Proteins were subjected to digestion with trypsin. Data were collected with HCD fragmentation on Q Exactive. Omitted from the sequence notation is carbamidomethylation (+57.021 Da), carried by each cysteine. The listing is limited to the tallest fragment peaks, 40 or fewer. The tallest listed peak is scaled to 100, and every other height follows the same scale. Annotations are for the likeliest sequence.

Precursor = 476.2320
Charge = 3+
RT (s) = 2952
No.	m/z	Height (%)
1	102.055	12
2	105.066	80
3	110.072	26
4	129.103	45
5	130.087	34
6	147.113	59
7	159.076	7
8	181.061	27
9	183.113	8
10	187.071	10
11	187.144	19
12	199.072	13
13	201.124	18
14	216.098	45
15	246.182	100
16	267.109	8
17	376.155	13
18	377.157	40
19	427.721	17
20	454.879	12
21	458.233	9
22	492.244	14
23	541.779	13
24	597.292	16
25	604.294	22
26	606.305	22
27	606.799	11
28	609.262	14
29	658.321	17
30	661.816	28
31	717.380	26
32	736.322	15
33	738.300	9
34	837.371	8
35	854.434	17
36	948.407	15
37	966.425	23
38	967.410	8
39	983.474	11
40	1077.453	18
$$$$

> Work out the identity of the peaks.
m/z 147.113: y1 +K
m/z 246.182: y2 +V
m/z 604.294: y5 +NED
m/z 717.380: y6 +L
m/z 854.434: y7 +H
m/z 427.721: y7²⁺
m/z 983.474: y8 +E
m/z 492.244: y8²⁺
m/z 541.779: y9²⁺ +V
m/z 606.305: y10²⁺ +E
m/z 216.098: b2 +SQ
m/z 129.103: y1-H2O
m/z 130.087: y1-NH3
m/z 597.292: y10-H2O²⁺
m/z 661.816: y11-NH3²⁺
m/z 199.072: b2-NH3
m/z 267.109: internal-EH
m/z 102.055: imm(E)
m/z 110.072: imm(H)

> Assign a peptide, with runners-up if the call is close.
SQEVEHLNEDVK [99%]

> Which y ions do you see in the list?
y1, y2, y5, y6, y7, y8, y9 and y10.

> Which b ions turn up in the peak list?
b2.

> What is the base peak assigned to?
Identity of m/z 246.182: y2 - the last 2 residues (VK), charge 1+.